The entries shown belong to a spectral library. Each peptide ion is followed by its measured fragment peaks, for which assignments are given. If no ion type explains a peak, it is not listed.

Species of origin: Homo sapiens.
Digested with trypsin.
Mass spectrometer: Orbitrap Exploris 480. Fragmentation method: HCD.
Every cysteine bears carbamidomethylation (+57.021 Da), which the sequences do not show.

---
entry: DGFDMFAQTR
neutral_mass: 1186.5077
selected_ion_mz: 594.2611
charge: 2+
msms:
- [145.061, 28, "a2"]
- [173.056, 26, "b2"]
- [175.119, 12, "y1"]
- [292.130, 13, "a3"]
- [320.124, 35, "b3"]
- [435.151, 24, "b4"]
- [475.263, 55, "y4"]
- [622.332, 90, "y5"]
- [753.372, 66, "y6"]
- [868.397, 100, "y7"]
Chance of being right: 99%